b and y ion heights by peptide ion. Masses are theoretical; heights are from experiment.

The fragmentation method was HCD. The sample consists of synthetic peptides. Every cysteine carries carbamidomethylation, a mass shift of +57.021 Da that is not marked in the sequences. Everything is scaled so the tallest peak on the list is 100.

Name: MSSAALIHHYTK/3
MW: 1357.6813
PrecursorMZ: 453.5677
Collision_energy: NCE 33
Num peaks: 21
147.1128 42 y1
219.0798 33 b2
248.1605 42 y2
274.6450 4 y4²⁺
306.1118 2 b3
343.1745 11 y5²⁺
399.7165 17 y6²⁺
411.2238 41 y3
456.2585 27 y7²⁺
491.7771 51 y8²⁺
527.2957 38 y9²⁺
548.2827 86 y4
561.2701 2 b6
570.8116 36 y10²⁺
614.3276 45 y11²⁺
685.3416 100 y5
798.4257 72 y6
911.5098 39 y7
982.5469 32 y8
1053.5840 13 y9
1140.6160 1 y10

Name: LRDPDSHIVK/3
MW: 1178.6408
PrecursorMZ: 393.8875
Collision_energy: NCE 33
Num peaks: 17
147.1128 42 y1
246.1812 11 y2
248.6657 8 y4²⁺
270.1924 10 b2
292.1818 10 y5²⁺
359.2653 9 y3
385.2194 100 b3
398.2216 6 y7²⁺
411.1987 15 b7²⁺
482.2722 5 b4
496.3242 4 y4
583.3562 7 y5
597.2991 33 b5
684.3311 27 b6
698.3832 7 y6
795.4359 2 y7
821.3900 11 b7

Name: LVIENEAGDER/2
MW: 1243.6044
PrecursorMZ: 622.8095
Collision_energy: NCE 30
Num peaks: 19
175.1190 7 y1
213.1598 97 b2
304.1616 44 y2
326.2438 13 b3
395.6699 2 y7²⁺
419.1885 3 y3
455.2864 5 b4
460.1912 2 y8²⁺
476.2100 22 y4
516.7333 13 y9²⁺
547.2471 39 y5
566.2675 2 y10²⁺
569.3293 1 b5
676.2897 19 y6
698.3719 2 b6
790.3326 69 y7
919.3752 75 y8
1032.4592 100 y9
1131.5277 6 y10

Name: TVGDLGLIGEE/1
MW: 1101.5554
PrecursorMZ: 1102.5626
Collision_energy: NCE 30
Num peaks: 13
148.0604 10 y1
201.1234 31 b2
277.1030 8 y2
334.1245 25 y3
373.1718 53 b4
447.2086 42 y4
486.2558 27 b5
543.2773 51 b6
560.2926 15 y5
617.3141 15 y6
656.3614 100 b7
730.3981 7 y7
769.4454 24 b8

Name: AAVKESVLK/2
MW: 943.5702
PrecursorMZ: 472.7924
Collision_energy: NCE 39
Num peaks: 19
143.0815 47 b2
147.1128 91 y1
242.1499 19 b3
260.1969 45 y2
293.6634 1 b6²⁺
352.2211 32 y6²⁺
359.2653 7 y3
370.2449 7 b4
401.7553 49 y7²⁺
437.2738 40 y8²⁺
446.2973 25 y4
499.2875 14 b5
575.3399 75 y5
586.3195 29 b6
685.3879 29 b7
703.4349 100 y6
798.4720 7 b8
802.5033 41 y7
873.5404 7 y8

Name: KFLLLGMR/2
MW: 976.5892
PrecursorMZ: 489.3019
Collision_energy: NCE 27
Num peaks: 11
175.1190 11 y1
276.1707 11 b2
363.1809 26 y3
389.2547 9 b3
476.2650 34 y4
502.3388 10 b4
589.3490 46 y5
615.4229 8 b5
702.4331 90 y6
803.4848 3 b7
849.5015 100 y7

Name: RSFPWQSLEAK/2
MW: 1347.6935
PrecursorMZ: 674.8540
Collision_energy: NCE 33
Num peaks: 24
147.1128 22 y1
218.1499 40 y2
244.1404 2 b2
337.6741 7 b5²⁺
347.1925 9 y3
391.2088 15 b3
401.7034 9 b6²⁺
431.2269 1 y7²⁺
445.2194 11 b7²⁺
460.2766 4 y4
488.2616 4 b4
501.7614 1 b8²⁺
547.3086 9 y5
566.2827 2 b9²⁺
674.3409 20 b5
675.3672 100 y6
802.3995 19 b6
861.4465 7 y7
889.4315 23 b7
958.4993 7 y8
1002.5156 15 b8
1131.5582 38 b9
1192.5997 1 y10
1202.5953 11 b10

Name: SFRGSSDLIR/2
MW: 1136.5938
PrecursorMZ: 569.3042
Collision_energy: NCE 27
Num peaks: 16
175.1190 43 y1
235.1077 7 b2
288.2030 3 y2
391.2088 13 b3
401.2871 98 y3
425.7063 5 b8²⁺
452.2540 5 y8²⁺
482.2484 2 b9²⁺
516.3140 2 y4
525.7881 2 y9²⁺
603.3461 2 y5
690.3781 4 y6
737.3213 100 b7
747.3995 27 y7
850.4053 25 b8
963.4894 32 b9

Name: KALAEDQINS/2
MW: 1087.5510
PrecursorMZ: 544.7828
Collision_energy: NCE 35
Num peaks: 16
106.0499 23 y1
200.1394 10 b2
220.0928 78 y2
257.1552 2 b5²⁺
313.2234 27 b3
314.6687 6 b6²⁺
333.1768 4 y3
378.6980 9 b7²⁺
384.2605 25 b4
435.2400 2 b8²⁺
461.2354 2 y4
513.3031 31 b5
628.3301 30 b6
756.3887 100 b7
869.4727 40 b8
983.5156 3 b9

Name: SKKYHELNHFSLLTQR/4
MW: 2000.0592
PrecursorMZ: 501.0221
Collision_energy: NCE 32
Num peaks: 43
175.1190 18 y1
202.6162 2 y3²⁺
216.1343 11 b2
259.1583 2 y4²⁺
303.1775 13 y2
315.7003 2 y5²⁺
322.6794 13 b5²⁺
344.2292 1 b3
379.8648 12 b9³⁺
387.2007 11 b6²⁺
404.2252 81 y3
428.8876 8 b10³⁺
432.7505 2 y7²⁺
443.7427 3 b7²⁺
457.8983 32 b11³⁺
495.5930 5 b12³⁺
498.9319 3 y12³⁺
500.7642 19 b8²⁺
501.2800 48 y8²⁺
507.2926 2 b4
517.3093 72 y4
533.2877 2 b13³⁺
553.2864 2 y13³⁺
558.3015 4 y9²⁺
569.2936 97 b9²⁺
595.9847 11 y14³⁺
614.8435 3 y10²⁺
630.3933 52 y5
638.6830 2 y15³⁺
642.8278 9 b10²⁺
644.3515 4 b5
679.3647 9 y11²⁺
686.3439 23 b11²⁺
717.4254 100 y6
742.8859 11 b12²⁺
747.8942 5 y12²⁺
773.3940 2 b6
799.4279 3 b13²⁺
829.4259 4 y13²⁺
864.4938 15 y7
886.4781 2 b7
1000.5211 6 b8
1115.5956 1 y9